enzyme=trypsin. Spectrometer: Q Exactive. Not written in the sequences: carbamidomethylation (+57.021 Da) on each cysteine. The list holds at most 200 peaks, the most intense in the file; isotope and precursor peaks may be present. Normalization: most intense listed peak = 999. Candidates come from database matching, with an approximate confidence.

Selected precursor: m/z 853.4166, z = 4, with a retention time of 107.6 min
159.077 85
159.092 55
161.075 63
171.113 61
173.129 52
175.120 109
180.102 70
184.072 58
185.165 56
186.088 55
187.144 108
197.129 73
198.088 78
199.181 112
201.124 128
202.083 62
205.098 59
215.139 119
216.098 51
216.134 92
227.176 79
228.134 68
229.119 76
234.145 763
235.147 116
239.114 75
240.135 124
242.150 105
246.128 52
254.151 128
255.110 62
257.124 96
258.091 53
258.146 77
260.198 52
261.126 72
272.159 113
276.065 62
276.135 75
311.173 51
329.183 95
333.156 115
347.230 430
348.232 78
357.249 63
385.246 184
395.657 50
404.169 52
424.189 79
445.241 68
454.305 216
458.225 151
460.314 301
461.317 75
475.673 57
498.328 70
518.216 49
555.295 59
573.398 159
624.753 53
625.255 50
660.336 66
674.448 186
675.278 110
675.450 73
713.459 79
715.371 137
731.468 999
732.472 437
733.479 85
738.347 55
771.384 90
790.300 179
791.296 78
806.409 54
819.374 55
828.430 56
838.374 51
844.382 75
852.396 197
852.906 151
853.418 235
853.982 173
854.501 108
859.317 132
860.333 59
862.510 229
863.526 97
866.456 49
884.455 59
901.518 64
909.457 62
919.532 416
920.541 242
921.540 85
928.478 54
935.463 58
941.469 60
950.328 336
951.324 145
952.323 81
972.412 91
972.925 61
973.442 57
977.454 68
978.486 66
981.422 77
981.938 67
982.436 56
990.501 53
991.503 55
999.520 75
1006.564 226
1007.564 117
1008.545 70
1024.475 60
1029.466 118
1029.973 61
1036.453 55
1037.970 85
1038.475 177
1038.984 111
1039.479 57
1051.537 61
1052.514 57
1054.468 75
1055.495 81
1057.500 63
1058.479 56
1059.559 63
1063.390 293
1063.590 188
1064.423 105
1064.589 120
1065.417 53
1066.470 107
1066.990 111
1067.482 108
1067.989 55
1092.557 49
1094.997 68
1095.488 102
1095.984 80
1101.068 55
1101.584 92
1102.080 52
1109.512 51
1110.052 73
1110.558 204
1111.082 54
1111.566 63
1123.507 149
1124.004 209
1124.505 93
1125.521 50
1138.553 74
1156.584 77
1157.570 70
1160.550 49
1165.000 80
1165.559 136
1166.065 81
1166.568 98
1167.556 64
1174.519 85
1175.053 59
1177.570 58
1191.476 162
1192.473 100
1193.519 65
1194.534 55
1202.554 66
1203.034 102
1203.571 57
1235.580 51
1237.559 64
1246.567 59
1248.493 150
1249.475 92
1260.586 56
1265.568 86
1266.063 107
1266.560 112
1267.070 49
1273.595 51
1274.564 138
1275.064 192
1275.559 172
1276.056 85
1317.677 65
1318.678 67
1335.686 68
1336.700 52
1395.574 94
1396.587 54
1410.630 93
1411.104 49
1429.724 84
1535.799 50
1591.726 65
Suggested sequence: KEAEGCDCLQGFQITHSLGGGTGSGMGTLLISK selected as M+1
P(correct): 0.85
Close rivals: none close
Modifications: only the fixed ones
Share of listed intensity explained: 62%
Bonds covered: 25 of 32
Precursor neutral mass: 3409.637 Da (M+1 peak)
Peak annotations: y2 (234.15) | y3 (347.23) | y4 (460.31) | y5 (573.40) | y6 (674.45) | y7 (731.47) | y8 (862.51) | y9 (919.53) | y10 (1006.56) | y11 (1063.59) | y15 (1335.69) | y17 (1535.80) | b2 (258.15) | b3 (329.18) | b4 (458.23) | b6 (675.28) | b7 (790.30) | b7++ (395.66) | b8 (950.33) | b8++ (475.67) | b10 (1191.48) | b11 (1248.49) | b11++ (624.75) | b12 (1395.57) | b17++ (981.42) | b18++ (1037.97) | b19++ (1066.47) | b20++ (1095.00) | b21++ (1123.51) | b23++ (1202.55) | b25++ (1274.56) | y2-H2O (216.13) | y7-H2O (713.46) | y9-H2O (901.52) | y15-H2O (1317.68) | y15-NH3 (1318.68) | y18-NH3++ (828.43) | y21-NH3++ (999.52) | y23-H2O++ (1101.07) | y23-NH3++ (1101.58) | b2-H2O (240.14) | b3-H2O (311.17) | b17-H2O++ (972.41) | b18-NH3++ (1029.47) | b23-H2O++ (1193.52) | b24-NH3++ (1237.56) | b25-H2O++ (1265.57) | internal-GT (159.08) | internal-LG (171.11) | internal-SL-CO (173.13) | internal-GSG-H2O (184.07) | internal-QG (186.09) | internal-IT-CO (187.14) | internal-IT-H2O (197.13) | internal-GGT-H2O (198.09) | internal-LL-CO (199.18) | internal-SL (201.12) | internal-GSG (202.08) | internal-GF (205.10) | internal-IT (215.14) | internal-GGT (216.10) | internal-LL (227.18) | internal-LGG (228.13) | internal-TH (239.11) | internal-LQ (242.15) | internal-GTL-H2O (254.15) | internal-GTL (272.16) | internal-CD (276.07) | internal-FQ (276.14) | internal-QGF (333.16) | internal-GTLL (385.25) | y2 M+1 (235.15) | y3 M+1 (348.23) | y4 M+1 (461.32) | b11++ M+1 (625.26) | y6 M+1 (675.45) | y7 M+1 (732.47) | y7 M+2 (733.48) | y9 M+1 (920.54) | y9 M+2 (921.54) | b8 M+1 (951.32) | b8 M+2 (952.32) | y10 M+1 (1007.56) | b18-NH3++ M+1 (1029.97) | b18++ M+1 (1038.48) | b18++ M+2 (1038.98) | b18++ M+3 (1039.48) | y11 M+1 (1064.59) | y23-NH3++ M+1 (1102.08) | b21++ M+1 (1124.00) | b21++ M+2 (1124.51) | b10 M+1 (1192.47) | b25-H2O++ M+1 (1266.06) | b25-H2O++ M+2 (1266.56) | b25-H2O++ M+3 (1267.07) | b25++ M+1 (1275.06) | b25++ M+2 (1275.56) | b25++ M+3 (1276.06) | y15 M+1 (1336.70) | b12 M+1 (1396.59)